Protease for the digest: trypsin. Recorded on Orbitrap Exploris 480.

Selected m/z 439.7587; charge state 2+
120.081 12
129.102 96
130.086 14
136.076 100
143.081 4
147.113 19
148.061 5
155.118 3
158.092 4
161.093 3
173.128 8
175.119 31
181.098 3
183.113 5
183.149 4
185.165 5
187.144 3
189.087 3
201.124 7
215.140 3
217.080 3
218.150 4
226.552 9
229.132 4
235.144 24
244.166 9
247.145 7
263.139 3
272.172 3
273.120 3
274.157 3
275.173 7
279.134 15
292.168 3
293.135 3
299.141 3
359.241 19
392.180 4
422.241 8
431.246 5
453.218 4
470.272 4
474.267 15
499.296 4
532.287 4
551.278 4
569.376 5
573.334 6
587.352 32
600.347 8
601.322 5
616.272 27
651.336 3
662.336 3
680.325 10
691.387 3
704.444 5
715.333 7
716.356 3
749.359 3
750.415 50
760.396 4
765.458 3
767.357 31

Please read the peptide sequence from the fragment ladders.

Precursor m/z 439.7587 at 2+ works out to 877.503 Da neutral mass.

Starting from water plus a proton (19.018), the y series reads from the C-terminus:
y1 175.119: +156.101 = R
y3 359.241: +184.122 = possibly A + L/I
y4 474.267: +115.026 = D
y5 587.352: +113.085 = L/I
y6 750.415: +163.063 = Y
From the last y ion to the whole peptide (MH+): 128.10 = K

Partial sequence: KYLD{184.122}R. Mass does not tell L from I, so L stands for either.

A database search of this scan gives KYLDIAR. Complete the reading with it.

IA accounts for the 184.122 gap (calc. 184.121).
Total: 877.502 Da calculated, 877.503 Da from the precursor.

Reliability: 99%
Peak assignments: {"136.076": "imm Y", "750.415": "y6", "587.352": "y5", "175.119": "y1", "359.241": "y3", "474.267": "y4", "431.246": "precursor-NH3(2+)", "158.092": "y1-NH3", "229.132": "y2-NH3", "392.180": "internal-YLD", "292.168": "b2", "274.157": "b2-H2O"}